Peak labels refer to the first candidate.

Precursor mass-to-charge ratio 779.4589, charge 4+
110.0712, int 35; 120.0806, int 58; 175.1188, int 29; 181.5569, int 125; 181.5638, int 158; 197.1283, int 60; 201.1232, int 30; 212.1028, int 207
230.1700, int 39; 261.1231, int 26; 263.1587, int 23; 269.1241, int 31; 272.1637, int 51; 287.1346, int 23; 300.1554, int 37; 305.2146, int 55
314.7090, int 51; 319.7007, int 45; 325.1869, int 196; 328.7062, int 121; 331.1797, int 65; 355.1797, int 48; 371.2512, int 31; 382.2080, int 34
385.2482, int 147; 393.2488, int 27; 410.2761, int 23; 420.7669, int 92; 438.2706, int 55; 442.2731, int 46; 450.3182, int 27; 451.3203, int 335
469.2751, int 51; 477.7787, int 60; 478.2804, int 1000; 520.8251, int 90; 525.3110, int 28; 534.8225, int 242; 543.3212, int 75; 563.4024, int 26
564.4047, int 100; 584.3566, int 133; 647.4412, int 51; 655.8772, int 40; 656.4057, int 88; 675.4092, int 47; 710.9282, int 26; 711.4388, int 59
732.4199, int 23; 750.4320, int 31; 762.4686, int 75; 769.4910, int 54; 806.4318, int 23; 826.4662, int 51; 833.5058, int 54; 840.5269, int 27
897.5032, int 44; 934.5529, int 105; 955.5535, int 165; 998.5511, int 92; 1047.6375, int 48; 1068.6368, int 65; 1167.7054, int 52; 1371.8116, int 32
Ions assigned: 478.2804 -> b6(2+); 451.3203 -> y1; 534.8225 -> b7(2+); 212.1028 -> PN internal; 325.1869 -> IPN internal; 955.5535 -> b6; 385.2482 -> b4(2+); 584.3566 -> b8(2+); 328.7062 -> b3(2+); 934.5529 -> y6-CH4SO; 564.4047 -> y2; 998.5511 -> y6; 420.7669 -> b5(2+); 656.4057 -> b3; 762.4686 -> y4-CH4SO; 543.3212 -> b2; 1068.6368 -> b7; 711.4388 -> y3; 438.2706 -> IPNL internal; 305.2146 -> whole tag; 833.5058 -> y5-CH4SO; 769.4910 -> b4; 1167.7054 -> b8; 647.4412 -> y3-CH4SO; 826.4662 -> y4; 469.2751 -> b6-H2O(2+); 272.1637 -> b2(2+); 1047.6375 -> y7-CH4SO; 675.4092 -> b10-H2O(2+); 442.2731 -> b1; 319.7007 -> b3-H2O(2+); 897.5032 -> y5; 300.1554 -> LAD internal; 110.0712 -> imm(H); 382.2080 -> GIPN internal; 1371.8116 -> y10-CH4SO; 201.1232 -> IS internal; 525.3110 -> b2-H2O; 840.5269 -> b5; 710.9282 -> b11-H2O(2+); 287.1346 -> SAAG internal; 263.1587 -> b2-H2O(2+)
Top hit: (+304.21)-HTILADIVISAAGIPNLITADM(+15.99)IK(+304.21) - 99%
PTMs: a TMTpro tag on the N-terminus, oxidation on M22 and a TMTpro tag on K24
Calculated mass: 3113.8019 Da
Mass error: +1.5 ppm
Bonds covered: 14 of 23
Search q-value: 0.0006
Measured neutral mass: 3113.806 Da
Residues whose order the peaks leave open: I9-I18

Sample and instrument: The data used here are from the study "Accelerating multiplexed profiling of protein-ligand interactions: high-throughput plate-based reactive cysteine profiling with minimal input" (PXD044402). The sample is from Homo sapiens. Conditions of this sample: strain: HEK293T; material: cell lysate; extract: DBIA-labelled cysteine peptides, streptavidin enrichment. The peptides result from digestion with trypsin. MS/MS on Orbitrap Eclipse, fragmentation by HCD.